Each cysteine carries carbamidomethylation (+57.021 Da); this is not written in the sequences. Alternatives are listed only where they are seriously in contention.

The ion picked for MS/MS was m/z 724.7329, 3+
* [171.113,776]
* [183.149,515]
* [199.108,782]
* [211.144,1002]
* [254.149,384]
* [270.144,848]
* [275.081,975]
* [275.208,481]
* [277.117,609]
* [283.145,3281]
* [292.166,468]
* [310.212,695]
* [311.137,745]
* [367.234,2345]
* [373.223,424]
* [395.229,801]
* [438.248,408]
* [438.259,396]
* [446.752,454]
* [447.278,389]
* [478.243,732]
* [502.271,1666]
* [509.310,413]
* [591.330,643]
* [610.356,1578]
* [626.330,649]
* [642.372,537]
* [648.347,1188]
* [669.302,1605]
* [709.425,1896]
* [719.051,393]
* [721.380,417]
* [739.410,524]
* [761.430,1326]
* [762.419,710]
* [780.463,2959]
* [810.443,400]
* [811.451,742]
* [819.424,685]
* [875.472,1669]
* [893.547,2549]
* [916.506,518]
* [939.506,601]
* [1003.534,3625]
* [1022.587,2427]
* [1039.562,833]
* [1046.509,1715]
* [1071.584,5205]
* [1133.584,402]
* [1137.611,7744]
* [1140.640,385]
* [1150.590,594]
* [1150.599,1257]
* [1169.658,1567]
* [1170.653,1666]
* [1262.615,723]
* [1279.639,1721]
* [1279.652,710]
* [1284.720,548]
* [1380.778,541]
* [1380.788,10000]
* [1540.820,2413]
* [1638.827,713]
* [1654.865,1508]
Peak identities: 275.21 y2, 509.31 y4, 610.36 y5, 709.43 y6, 780.46 y7, 893.55 y8, 447.28 y8^2, 1022.59 y9, 1169.66 y10, 916.51 y16^2, 199.11 b2, 270.14 b3, 478.24 b5, 591.33 b6, 648.35 b7, 761.43 b8, 875.47 b9, 1003.53 b10, 502.27 b10^2, 1150.60 b11, 1279.64 b12, 1133.58 b11-17, 1262.62 b12-17, 171.11 a2, 719.05 parent-17^3, 1170.65 y10 iso1
Proposed peptide: (+27.99)-LGAAHLGLNQFELAVTAYKK
ID confidence: 85%
Alternatives: anything else (15%)
Mods: formylation on the N-terminus; Chemical formula: C100H158N26O28; Intensity explained: 39%; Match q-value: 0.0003; Precursor neutral mass: 2171.177 Da; Order not shown by the fragments: L1-G2, A17-Y18

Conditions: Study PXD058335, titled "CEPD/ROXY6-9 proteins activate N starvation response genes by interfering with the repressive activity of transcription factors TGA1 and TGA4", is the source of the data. Derived from Arabidopsis thaliana. Recorded for this sample: strain: Col-0; material: root; treatment: biotin 150 µM, 1 h; extract: streptavidin pull-down of biotinylated proteins. The proteins had been digested by trypsin. Recorded on Q Exactive HF. The software merged each recognised isotope cluster into one peak at charge 1.